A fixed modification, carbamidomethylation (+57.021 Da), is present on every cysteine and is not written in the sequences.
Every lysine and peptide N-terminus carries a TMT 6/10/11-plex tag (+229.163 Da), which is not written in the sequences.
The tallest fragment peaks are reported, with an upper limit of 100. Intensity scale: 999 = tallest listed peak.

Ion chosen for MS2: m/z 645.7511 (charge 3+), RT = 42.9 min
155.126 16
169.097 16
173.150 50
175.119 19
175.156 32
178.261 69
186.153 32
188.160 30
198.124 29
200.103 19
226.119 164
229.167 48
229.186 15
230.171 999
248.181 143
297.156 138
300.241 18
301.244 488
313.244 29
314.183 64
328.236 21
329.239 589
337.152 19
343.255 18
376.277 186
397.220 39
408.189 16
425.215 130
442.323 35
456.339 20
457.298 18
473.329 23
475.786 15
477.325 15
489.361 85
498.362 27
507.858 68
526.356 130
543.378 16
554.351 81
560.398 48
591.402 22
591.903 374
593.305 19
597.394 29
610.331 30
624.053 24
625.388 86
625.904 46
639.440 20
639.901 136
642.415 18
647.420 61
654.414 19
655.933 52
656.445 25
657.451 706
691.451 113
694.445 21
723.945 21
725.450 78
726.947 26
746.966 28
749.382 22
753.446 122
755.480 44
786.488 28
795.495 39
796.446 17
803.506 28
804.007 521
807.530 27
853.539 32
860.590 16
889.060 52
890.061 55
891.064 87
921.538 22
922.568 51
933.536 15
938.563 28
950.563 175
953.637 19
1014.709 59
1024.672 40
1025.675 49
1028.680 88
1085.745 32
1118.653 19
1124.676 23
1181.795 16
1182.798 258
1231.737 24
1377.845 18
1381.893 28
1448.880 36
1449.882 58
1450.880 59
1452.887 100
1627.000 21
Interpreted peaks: 169.097: internal PA | 198.124: internal PQ-CO | 200.103: internal QA | 226.119: internal PQ | 230.171: tag ion | 297.156: internal PQA | 301.244: a1+ | 329.239: b1+ | 376.277: y1+ | 425.215: internal PQAQ | 489.361: y2+ | 507.858: y5++ | 526.356: a3+ | 543.378: y6++ | 554.351: b3+ | 560.398: y3+ | 591.903: y7++ | 593.305: internal PQAQPA | 597.394: a4+ | 625.388: b4+ | 639.440: y4-H2O+ | 639.901: b8++ | 647.420: y8-NH3++ | 654.414: internal QPAK | 655.933: y8++ | 657.451: y4+ | 691.451: y9++ | 694.445: internal PAKPA | 723.945: b10++ | 725.450: a5+ | 746.966: y10-NH3++ | 753.446: b5+ | 755.480: y10++ | 795.495: y11-NH3++ | 804.007: y11++ | 807.530: internal PAKPAL | 921.538: b7+ | 1014.709: y5+ | 1085.745: y6+ | 1182.798: y7+ | 1381.893: y9+
ID: VPQAQPAKPALK - secure
Modifications: only the fixed ones; Formula: C81[13C]12H158N19[15N]3O21; Mass error: +1.5 ppm; Share of listed intensity explained: 73%; Bonds covered: 11 of 11; Protein's organism: Cricetulus griseus; Observed mass: 1934.231 Da; Order taken from the database: none

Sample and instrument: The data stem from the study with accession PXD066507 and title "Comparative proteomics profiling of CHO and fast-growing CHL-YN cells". Sample organism: Cricetulus griseus. Conditions of this sample: tmt channels: CHO-K1-IgG cells, CHL-YN-IgG cells, lung tissue (triplicates); fraction: 24. The peptides result from digestion with trypsin. Setup: Orbitrap Fusion Lumos, HCD.